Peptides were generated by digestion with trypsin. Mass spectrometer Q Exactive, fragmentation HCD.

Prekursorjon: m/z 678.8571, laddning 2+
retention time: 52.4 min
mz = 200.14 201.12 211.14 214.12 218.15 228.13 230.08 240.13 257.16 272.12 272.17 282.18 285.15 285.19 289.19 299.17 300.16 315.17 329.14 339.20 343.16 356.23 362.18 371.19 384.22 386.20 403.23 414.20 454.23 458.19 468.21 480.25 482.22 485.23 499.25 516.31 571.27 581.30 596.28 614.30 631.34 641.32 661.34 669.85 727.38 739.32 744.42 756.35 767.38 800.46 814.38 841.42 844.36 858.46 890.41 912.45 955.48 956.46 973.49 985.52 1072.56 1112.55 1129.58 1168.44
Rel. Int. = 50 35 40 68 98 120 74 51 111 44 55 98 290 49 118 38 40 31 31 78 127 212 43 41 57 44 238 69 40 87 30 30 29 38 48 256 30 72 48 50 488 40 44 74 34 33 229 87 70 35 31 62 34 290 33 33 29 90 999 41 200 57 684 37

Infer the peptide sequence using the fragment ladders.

The precursor appears at m/z 678.8571 with charge 2+; its neutral mass is 1355.700 Da.

y ladder, read from the C-terminal end, beginning with water plus a proton (19.018):
y2 218.15: +199.13 = perhaps A + K (order unknown)
y3 289.19: +71.04 = A
y4 403.23: +114.04 = N
y5 516.31: +113.08 = L/I
y6 631.34: +115.03 = D
y7 744.42: +113.08 = L/I
y8 858.46: +114.04 = N
y9 973.49: +115.03 = D
y10 1072.56: +99.07 = V
y11 1129.58: +57.02 = G
Subtract the last y ion from the whole peptide (MH+): 227.13 = perhaps A + R, or L/I + N, or Q + V (order unknown)

Beginning at a proton (1.007), read the b ions from the N-terminus:
b 228.13: +227.12 = perhaps A + R, or L/I + N, or Q + V (order unknown)
b 285.15: +57.02 = G
b 384.22: +99.07 = V
b 499.25: +115.03 = D

Result: [227.12]GVDNLDLNA[199.13], incomplete where a mass is shown. Mass does not tell L from I, so L stands for either.

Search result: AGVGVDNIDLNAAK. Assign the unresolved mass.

AGV accounts for the 227.12 gap (calc. 227.127).
AK accounts for the 199.13 gap (calc. 199.132).
Calculated mass 1355.704 Da; observed 1355.700 Da.

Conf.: high, 99%
Annotated peaks:
ion	m/z
y2 +AK	218.15
y3 +A	289.19
y4 +N	403.23
y5 +L	516.31
y6 +D	631.34
y7 +I	744.42
y8 +N	858.46
y9 +D	973.49
y10 +V	1072.56
y11 +G	1129.58
b3 +AGV	228.13
b4 +G	285.15
b5 +V	384.22
b6 +D	499.25
y2-NH3	201.12
y4-NH3	386.20
y9-H2O	955.48
y9-NH3	956.46
y11-NH3	1112.55
a3	200.14
a4	257.16
a5	356.23
parent-H2O(2+)	669.85
int GVG	214.12
int DN	230.08
int GVD	272.12
int LNA	299.17
int VDN	329.14
int DNI	343.16
int VGVD	371.19
int DLNA	414.20
int DNID	458.19